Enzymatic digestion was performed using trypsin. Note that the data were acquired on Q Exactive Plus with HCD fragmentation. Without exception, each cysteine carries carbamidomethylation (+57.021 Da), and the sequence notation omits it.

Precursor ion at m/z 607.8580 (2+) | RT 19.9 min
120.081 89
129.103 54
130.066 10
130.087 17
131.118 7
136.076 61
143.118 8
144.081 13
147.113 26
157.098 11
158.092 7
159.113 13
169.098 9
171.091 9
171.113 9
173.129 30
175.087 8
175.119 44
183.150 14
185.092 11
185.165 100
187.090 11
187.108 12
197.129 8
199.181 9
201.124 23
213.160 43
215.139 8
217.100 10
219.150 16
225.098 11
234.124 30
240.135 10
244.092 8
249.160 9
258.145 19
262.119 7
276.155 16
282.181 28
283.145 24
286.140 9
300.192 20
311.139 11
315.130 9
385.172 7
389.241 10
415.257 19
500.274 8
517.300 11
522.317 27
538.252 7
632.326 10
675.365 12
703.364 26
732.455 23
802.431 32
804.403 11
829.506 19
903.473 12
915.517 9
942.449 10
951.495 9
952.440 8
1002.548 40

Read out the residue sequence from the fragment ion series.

The precursor at m/z 607.8580 with charge 2+ has a neutral mass of 1213.701 Da.

With water plus a proton (19.018) as the starting point, the y ladder from the C-terminus reads:
y1 147.113: +128.095 = K
y2 276.155: +129.042 = E
y3 389.241: +113.086 = L/I
y4 517.300: +128.059 = Q
y5 632.326: +115.026 = D
y6 703.364: +71.038 = A
y7 802.431: +99.067 = V
y8 915.517: +113.086 = L/I
y9 1002.548: +87.031 = S
Mass difference, last y ion to MH+: 212.16 = a mass that would fit L/I + V

The b series goes from the N-terminus, and its starting value is a proton (1.007):
b2 213.160: +212.153 = a mass that would fit L/I + V
b3 300.192: +87.032 = S

From these steps alone: [gap 212.153]SLVADQLEK. I and L are not distinguished.

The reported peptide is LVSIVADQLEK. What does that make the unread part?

- LV: calculated 212.152, observed 212.153
Whole peptide: calculated 1213.692 Da, measured 1213.701.

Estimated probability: 90%
Identified fragments: 185.165 is a2 | 129.103 is y1-H2O | 213.160 is b2 | 1002.548 is y9 | 802.431 is y7 | 282.181 is b3-H2O | 703.364 is y6 | 147.113 is y1 | 300.192 is b3 | 258.145 is y2-H2O | 130.087 is y1-NH3 | 276.155 is y2 | 517.300 is y4 | 632.326 is y5 | 389.241 is y3 | 315.130 is int(ADQ) | 286.140 is int(VAD) | 915.517 is y8 | 500.274 is y4-NH3